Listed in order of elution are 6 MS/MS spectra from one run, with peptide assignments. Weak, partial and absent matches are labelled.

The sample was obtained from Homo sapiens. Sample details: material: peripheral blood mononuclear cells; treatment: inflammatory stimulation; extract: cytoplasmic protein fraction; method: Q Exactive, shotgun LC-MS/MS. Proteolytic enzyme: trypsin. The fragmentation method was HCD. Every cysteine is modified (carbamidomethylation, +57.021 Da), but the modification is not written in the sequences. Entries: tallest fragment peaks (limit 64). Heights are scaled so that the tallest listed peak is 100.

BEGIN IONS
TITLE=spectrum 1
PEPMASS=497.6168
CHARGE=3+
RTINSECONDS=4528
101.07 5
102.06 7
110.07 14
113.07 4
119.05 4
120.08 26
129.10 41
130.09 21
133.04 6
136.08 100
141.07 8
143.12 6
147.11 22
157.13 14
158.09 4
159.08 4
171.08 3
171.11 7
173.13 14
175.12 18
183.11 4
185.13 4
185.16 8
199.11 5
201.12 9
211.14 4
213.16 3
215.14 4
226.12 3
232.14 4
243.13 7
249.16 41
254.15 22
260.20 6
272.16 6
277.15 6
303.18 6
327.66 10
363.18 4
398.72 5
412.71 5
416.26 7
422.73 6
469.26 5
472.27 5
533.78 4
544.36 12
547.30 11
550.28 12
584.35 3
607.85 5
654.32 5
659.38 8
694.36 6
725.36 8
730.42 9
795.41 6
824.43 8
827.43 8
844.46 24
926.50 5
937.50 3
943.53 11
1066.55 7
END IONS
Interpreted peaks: Y immonium = 136.08, a2 = 249.16, y8 = 844.46, int IAS-18 = 254.15, y1 = 175.12, int SL-28 = 173.13, int IA-28 = 157.13, y5 = 544.36, y9 = 943.53, y7 = 730.42, int SL = 201.12, int AS-18 = 141.07, int LV-28 = 185.16, y6 = 659.38, y8-17 = 827.43, y4 = 416.26, b2 = 277.15, y8^2 = 422.73, y3 = 303.18, int IAS = 272.16, y9^2 = 472.27, y9-17 = 926.50, y12^2 = 607.85, int AS = 159.08, int IA = 185.13, y1-17 = 158.09, int SL-18 = 183.11, y2 = 232.14, int LV = 213.16
Possible identities:
1. YIASLVNADKLAGR | very strong, 99%
Mods: none; Calculated mass: 1489.8253 Da; Organism: Homo sapiens

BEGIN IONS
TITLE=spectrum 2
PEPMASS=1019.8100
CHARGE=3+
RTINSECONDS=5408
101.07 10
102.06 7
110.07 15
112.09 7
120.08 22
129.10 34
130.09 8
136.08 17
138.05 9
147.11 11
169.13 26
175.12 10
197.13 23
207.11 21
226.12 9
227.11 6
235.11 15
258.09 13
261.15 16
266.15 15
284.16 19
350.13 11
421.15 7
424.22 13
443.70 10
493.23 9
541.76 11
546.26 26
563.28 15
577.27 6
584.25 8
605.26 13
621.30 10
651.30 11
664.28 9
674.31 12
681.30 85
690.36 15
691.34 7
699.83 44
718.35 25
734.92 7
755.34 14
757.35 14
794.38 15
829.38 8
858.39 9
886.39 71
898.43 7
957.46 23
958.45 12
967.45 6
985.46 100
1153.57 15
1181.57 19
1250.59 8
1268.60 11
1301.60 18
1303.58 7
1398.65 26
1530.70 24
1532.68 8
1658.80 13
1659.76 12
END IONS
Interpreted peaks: b9 = 985.46, y5 = 681.30, b8 = 886.39, y12^2 = 699.83, y1-18 = 129.10, y12 = 1398.65, int PVSFD = 546.26, int VP-28 = 169.13, b14 = 1530.70, a9 = 957.46, int VP = 197.13, F immonium = 120.08, int SF-28 = 207.11, b11 = 1181.57, int PVS = 284.16, y11 = 1301.60, Y immonium = 136.08, y2 = 261.15, H immonium = 110.07, int SF = 235.11, int PVS-18 = 266.15, y6 = 794.38, b7 = 757.35, y13-17^2 = 755.34, int PPEGSH = 605.26, int PC = 258.09, y3 = 424.22, int PVSFDQ = 674.31, int SFD = 350.13, y1 = 147.11, b10^2 = 541.76, b12 = 1268.60, y11^2 = 651.30, b8^2 = 443.70, int PEGSHL = 621.30, Q immonium = 101.07, a8 = 858.39, y5-17 = 664.28, int QP = 226.12, b9^2 = 493.23, y1-17 = 130.09, y22^2 = 1250.59, y4 = 584.25, R-17 immonium = 112.09, E immonium = 102.06, int PCY = 421.15, b9-18 = 967.45, b2-17 = 227.11
Possible identities:
1. SRPSEAEEVPVSFDQPPEGSHLPCYNK as its M+1 isotope | strong, 85%
Mods: only the fixed ones; Calculated mass: 3055.3982 Da; Organism: Homo sapiens

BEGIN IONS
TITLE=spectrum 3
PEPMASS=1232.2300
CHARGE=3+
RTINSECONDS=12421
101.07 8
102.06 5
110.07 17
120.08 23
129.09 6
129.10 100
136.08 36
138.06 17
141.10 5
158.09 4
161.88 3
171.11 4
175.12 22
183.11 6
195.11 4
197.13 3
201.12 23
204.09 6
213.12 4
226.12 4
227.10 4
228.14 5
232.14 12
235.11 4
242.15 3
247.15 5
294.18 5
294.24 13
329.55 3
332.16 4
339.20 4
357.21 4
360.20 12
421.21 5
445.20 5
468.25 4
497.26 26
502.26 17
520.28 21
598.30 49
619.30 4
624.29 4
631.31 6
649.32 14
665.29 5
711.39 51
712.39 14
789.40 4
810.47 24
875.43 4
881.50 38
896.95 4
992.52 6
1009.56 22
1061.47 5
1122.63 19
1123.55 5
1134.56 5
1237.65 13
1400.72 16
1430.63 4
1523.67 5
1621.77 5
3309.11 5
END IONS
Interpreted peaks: y6 = 711.39, y5 = 598.30, y8 = 881.50, Y immonium = 136.08, y4 = 497.26, y7 = 810.47, a2 = 201.12, F immonium = 120.08, y1 = 175.12, y9 = 1009.56, b4 = 520.28, y10 = 1122.63, b4-18 = 502.26, H immonium = 110.07, y12 = 1400.72, b5 = 649.32, y11 = 1237.65, y3 = 360.20, y2 = 232.14, Q immonium = 101.07, y9-17 = 992.52, b5-18 = 631.31, y27^2 = 1523.67, a1 = 102.06, int PFSFAD = 665.29, int KYE = 421.21, b7-18 = 875.43, int PFS = 332.16, b3-18 = 339.20, int FS = 235.11, b3 = 357.21, y1-17 = 158.09, int EP = 227.10, int IG = 171.11, int LQ = 242.15
Possible identities:
1. EVKYEPFSFADDIGSN[+0.9840]NCGYYDLQAVLTHQGR | weak, 50%
2. EVKYEPFSFADDIGSNN[+0.9840]CGYYDLQAVLTHQGR | weak, 40%
Localization is not certain.
Organism: Homo sapiens

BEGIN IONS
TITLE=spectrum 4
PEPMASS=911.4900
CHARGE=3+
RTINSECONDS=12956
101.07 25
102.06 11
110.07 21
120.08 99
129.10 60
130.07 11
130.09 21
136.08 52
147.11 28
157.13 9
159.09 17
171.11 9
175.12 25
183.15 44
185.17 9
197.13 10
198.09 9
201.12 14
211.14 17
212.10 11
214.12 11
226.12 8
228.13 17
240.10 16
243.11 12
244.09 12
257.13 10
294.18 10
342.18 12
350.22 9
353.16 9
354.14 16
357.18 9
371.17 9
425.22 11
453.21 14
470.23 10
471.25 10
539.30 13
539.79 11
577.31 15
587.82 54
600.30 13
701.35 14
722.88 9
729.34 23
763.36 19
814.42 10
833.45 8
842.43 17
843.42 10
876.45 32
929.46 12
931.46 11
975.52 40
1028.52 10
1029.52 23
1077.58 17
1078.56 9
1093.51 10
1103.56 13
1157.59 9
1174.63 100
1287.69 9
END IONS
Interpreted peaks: y10 = 1174.63, F immonium = 120.08, y1-18 = 129.10, y10^2 = 587.82, Y immonium = 136.08, int IP-28 = 183.15, b8 = 975.52, b7 = 876.45, y1 = 147.11, Q immonium = 101.07, int PPFCNL = 729.34, y1-17 = 130.09, b6 = 763.36, y9 = 1077.58, int QV = 228.13, int IP = 211.14, int LS = 201.12, b9 = 1103.56, y9^2 = 539.30, b5 = 600.30, int DQ = 244.09, int QNV = 342.18, int QN = 243.11, E immonium = 102.06, int NV = 214.12, int QQ = 257.13, b4 = 471.25, int VQQN = 470.23, int QVE = 357.18, int QQN = 371.17, y10-17 = 1157.59, b12^2 = 722.88, b2-18 = 226.12, y7 = 833.45
Possible identities:
1. KDQVEYLVQQNVIPPFCNLLSVK as its M+1 isotope | strong, 90%
Mods: only the fixed ones; Calculated mass: 2730.4415 Da; Organism: Homo sapiens

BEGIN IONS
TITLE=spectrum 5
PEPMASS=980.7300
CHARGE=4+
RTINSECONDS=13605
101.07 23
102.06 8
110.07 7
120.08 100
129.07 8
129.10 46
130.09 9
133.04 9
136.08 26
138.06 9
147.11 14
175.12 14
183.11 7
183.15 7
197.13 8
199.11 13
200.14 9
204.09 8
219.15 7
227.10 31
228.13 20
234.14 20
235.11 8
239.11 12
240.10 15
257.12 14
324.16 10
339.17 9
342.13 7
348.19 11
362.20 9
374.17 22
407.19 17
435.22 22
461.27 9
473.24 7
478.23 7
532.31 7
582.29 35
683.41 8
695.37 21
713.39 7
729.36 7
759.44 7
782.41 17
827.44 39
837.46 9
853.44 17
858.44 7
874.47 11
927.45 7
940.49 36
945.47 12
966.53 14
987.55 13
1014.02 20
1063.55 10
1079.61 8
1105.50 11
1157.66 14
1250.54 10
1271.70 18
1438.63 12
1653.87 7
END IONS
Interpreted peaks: F immonium = 120.08, y1-18 = 129.10, b14^2 = 827.44, b16^2 = 940.49, y5 = 582.29, int PE = 227.10, Y immonium = 136.08, Q immonium = 101.07, int PEF = 374.17, y4 = 435.22, y6 = 695.37, int VQ = 228.13, b17^2 = 1014.02, y2 = 234.14, y1 = 147.11, int PE-28 = 199.11, y8 = 945.47, y12 = 1438.63, y3 = 348.19, y9 = 1105.50, b18^2 = 1063.55, y1-17 = 130.09, C(cam) immonium = 133.04, int VQ-28 = 200.14, int FS = 235.11, E immonium = 102.06, b6 = 683.41, y7 = 858.44, y8^2 = 473.24, b14 = 1653.87, int DPE = 342.13
Possible identities:
1. KLAQLEKLQDEELDPEFVQQ[+0.9840]VADFCSYIFSNSK | weak, 40%
2. KLAQLEKLQDEELDPEFVQ[+0.9840]QVADFCSYIFSNSK | very weak, 35%
3. KLAQLEKLQDEELDPEFVQQVADFCSYIFSNSK as its M+1 isotope | very weak, 25%

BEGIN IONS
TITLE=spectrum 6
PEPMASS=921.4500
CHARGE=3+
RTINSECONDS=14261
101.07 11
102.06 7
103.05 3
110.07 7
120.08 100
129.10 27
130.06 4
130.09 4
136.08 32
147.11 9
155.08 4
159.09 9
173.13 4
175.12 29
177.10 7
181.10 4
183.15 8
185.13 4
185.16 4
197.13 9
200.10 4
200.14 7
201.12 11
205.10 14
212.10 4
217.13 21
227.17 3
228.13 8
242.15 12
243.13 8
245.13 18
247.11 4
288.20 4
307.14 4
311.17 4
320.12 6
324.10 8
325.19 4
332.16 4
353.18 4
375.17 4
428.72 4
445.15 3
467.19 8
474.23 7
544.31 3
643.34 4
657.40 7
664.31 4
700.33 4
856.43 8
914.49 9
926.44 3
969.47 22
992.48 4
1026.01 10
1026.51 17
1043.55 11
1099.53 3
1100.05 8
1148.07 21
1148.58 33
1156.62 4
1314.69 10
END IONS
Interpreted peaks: F immonium = 120.08, y18^2 iso1 = 1148.58, Y immonium = 136.08, y1 = 175.12, y15^2 = 969.47, y18^2 = 1148.07, int PF-28 = 217.13, int PF = 245.13, y16^2 iso1 = 1026.51, b2 = 205.10, int IQ = 242.15, int IS = 201.12, Q immonium = 101.07, y16^2 = 1026.01, int NI = 228.13, y17^2 iso1 = 1100.05, y6 = 856.43, b4 = 467.19, a2 = 177.10, int NI-28 = 200.14, int GFD = 320.12, y6^2 = 428.72, int IS-28 = 173.13, y5 = 700.33, y17^2 = 1099.53
Possible identities:
1. FGFDPFISTNIQYFLDRFYTNR as its M+1 isotope | moderate, 70%
2. FGFDPFISTN[+0.9840]IQYFLDRFYTNR | very weak, 10%
3. FGFDPFISTNIQ[+0.9840]YFLDRFYTNR | very weak, 10%
Organism: Homo sapiens